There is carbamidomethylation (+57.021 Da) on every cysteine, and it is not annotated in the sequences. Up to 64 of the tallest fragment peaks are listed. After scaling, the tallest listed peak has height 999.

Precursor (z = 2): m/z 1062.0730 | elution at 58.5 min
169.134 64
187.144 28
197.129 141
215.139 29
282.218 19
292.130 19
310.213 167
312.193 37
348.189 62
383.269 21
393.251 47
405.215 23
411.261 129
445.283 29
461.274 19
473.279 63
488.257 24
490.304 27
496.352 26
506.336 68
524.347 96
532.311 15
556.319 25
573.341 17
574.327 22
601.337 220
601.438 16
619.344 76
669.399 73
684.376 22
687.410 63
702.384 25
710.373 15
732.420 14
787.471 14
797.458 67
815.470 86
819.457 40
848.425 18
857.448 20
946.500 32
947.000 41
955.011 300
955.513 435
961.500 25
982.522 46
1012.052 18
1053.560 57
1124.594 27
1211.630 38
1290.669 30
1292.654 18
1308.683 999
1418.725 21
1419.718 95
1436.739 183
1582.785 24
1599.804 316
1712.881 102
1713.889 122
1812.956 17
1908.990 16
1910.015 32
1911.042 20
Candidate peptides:
1) TLPVIYQPSAAYSISAISNK - 99%
Calculated monoisotopic mass: 2122.1310 Da
Precursor mass error: +0.2 ppm
Backbone bonds with an ion: 16 of 19
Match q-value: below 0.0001
Species: Ferrimicrobium acidiphilum
Peaks accounted for: [(187.144, "a2"), (197.129, "b2-H2O"), (215.139, "b2"), (292.130, "int(YQ)"), (310.213, "int(LPV)"), (312.193, "b3"), (348.189, "y3"), (383.269, "a4"), (393.251, "b4-H2O"), (405.215, "int(IYQ)"), (411.261, "b4"), (461.274, "y4"), (473.279, "int(PVIY)"), (496.352, "a5"), (506.336, "b5-H2O"), (524.347, "b5"), (532.311, "y5"), (601.337, "y6-H2O"), (619.344, "y6"), (669.399, "b6-H2O"), (687.410, "b6"), (732.420, "y7"), (787.471, "a7"), (797.458, "b7-H2O"), (815.470, "b7"), (819.457, "y8"), (946.500, "y18-NH3^2+"), (947.000, "y18-NH3^2+ iso1"), (955.011, "y18^2+"), (955.513, "y18^2+ iso1"), (982.522, "y9"), (1053.560, "y10"), (1124.594, "y11"), (1211.630, "y12"), (1290.669, "y13-H2O"), (1308.683, "y13"), (1418.725, "y14-H2O"), (1419.718, "y14-NH3"), (1436.739, "y14"), (1582.785, "y15-NH3"), (1599.804, "y15"), (1712.881, "y16"), (1713.889, "y16 iso1")]

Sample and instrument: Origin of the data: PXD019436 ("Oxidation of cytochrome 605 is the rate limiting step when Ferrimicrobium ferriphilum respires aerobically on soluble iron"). This one is from Ferrimicrobium acidiphilum DSM 19497. The sample was digested using trypsin. The instrument in this experiment was Orbitrap Fusion; ions were fragmented by HCD.